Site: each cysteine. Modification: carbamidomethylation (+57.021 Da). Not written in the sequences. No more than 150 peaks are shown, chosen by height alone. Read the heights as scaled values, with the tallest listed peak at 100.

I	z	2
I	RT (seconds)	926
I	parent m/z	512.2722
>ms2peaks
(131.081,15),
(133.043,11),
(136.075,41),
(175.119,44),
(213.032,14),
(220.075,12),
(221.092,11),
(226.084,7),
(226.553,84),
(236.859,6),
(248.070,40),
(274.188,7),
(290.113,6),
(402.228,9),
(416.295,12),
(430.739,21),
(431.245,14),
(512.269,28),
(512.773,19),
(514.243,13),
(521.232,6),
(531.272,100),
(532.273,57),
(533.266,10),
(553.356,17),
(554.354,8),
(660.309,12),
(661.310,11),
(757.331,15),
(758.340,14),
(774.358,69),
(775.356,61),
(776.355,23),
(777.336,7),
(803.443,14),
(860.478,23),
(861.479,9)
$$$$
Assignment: YGSYHLKR
Assignment confidence: confident
Elemental formula: C47H70N14O12
Mass error: +0.1 ppm
Matched intensity: 30%
Bond coverage: 5 of 7
Neutral mass: 1022.530 Da
Order not shown by the fragments: S3-Y4, L6-K7
Explained peaks: 136.08: imm Y | 175.12: y1 | 221.09: b2 | 290.11: b3-H2O | 402.23: y6++ | 416.30: y3 | 430.74: y7++ | 512.27: precursor++ | 512.77: precursor++ isotope | 553.36: y4 | 554.35: y4 isotope | 803.44: y6 | 860.48: y7 | 861.48: y7 isotope

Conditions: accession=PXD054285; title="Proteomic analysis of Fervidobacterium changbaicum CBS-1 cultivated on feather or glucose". organism=Fervidobacterium changbaicum. Sample details: strain: CBS-1; genome: CP026721. Protease: trypsin. Tandem mass spectra were obtained on Orbitrap Exploris 480.